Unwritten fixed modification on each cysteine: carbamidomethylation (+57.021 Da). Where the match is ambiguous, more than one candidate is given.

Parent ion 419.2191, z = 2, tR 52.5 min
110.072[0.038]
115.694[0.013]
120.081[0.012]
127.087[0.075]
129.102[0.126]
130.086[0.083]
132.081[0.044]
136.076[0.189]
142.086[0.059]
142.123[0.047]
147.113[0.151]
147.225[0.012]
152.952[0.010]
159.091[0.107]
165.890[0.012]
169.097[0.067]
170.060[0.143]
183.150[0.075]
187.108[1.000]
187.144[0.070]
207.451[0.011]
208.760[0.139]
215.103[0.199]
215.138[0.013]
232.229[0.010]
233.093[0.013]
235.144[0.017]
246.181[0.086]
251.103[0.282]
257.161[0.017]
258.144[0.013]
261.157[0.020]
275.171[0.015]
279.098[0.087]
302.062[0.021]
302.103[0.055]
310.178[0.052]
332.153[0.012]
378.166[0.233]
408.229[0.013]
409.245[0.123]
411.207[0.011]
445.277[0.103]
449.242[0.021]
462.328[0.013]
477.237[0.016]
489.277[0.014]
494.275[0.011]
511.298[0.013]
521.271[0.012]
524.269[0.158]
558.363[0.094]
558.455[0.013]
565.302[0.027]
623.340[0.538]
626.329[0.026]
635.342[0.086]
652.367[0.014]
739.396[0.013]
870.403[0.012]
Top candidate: DVVDYVK (99%)
Calculated mass: 836.4280 Da
Error: -5.2 ppm
Explained intensity: 66%
Protein's organism: Liquorilactobacillus hordei
Precursor neutral mass: 836.424 Da
Peak annotations: {"147.113": "y1 +K", "246.181": "y2 +V", "409.245": "y3 +Y", "524.269": "y4 +D", "623.340": "y5 +V", "215.103": "b2 +DV", "129.102": "y1-H2O", "130.086": "y1-NH3", "187.108": "a2", "251.103": "int. DY-CO", "279.098": "int. DY", "378.166": "int. VDY", "477.237": "int. VVDY", "136.076": "imm. Y"}

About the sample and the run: Recorded for this sample: organism: Liquorilactobacillus hordei; strain: TMW 1.1822; material: whole culture cells; treatment: none (single culture); time: 10 hour; medium: water kefir medium. Proteins were digested with trypsin. Acquired on Q Exactive HF with HCD.